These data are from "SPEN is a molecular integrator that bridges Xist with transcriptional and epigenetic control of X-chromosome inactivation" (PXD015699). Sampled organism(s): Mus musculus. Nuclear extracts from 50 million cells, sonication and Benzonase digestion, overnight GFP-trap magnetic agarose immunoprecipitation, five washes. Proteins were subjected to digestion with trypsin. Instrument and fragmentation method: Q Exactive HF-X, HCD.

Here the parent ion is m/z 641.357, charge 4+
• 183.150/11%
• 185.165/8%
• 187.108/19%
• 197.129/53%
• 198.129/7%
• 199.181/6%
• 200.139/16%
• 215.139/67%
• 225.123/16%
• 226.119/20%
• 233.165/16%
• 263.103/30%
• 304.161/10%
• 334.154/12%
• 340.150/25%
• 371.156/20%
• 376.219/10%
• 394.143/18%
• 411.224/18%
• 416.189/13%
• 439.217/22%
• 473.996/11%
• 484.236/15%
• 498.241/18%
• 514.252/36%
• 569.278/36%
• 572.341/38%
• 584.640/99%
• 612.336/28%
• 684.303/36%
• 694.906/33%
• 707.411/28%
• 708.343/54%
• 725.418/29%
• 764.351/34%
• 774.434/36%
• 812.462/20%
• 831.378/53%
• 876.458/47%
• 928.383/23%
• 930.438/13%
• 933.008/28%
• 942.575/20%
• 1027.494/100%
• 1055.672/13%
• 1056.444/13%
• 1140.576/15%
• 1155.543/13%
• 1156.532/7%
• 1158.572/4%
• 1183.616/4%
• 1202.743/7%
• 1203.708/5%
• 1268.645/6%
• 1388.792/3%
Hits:
#1 EIDVIKNQSFWFINKKPVTQK | 90%
Modified residues: none
Chemical formula: C120H188N30O32
Calculated monoisotopic mass: 2561.4006 Da
Matched intensity: 21%
Cleavages seen: 6 of 20
Residues the ladder does not order: E1-K6, Q8-F10, W11-I13, N14-K16, P17-V18, T19-K21
Fragment ions:
| m/z | ion |
|---|---|
| 215.139 | a2 |
| 225.123 | b2-H2O |
| 340.150 | b3-H2O |
| 376.219 | y3 |
| 439.217 | b4-H2O |
| 572.341 | y5 |
| 694.906 | y11++ |
| 812.462 | b7 |
| 933.008 | y15++ |
| 942.575 | y8 |
| 1388.792 | y11 |
Probable co-eluting peptide: AVPGTDLKIPVFDAGHER [z=3] - y2 304.161, y4 498.241, y5 569.278, y6 684.303, y7 831.378, y9 1027.494, y10 1140.576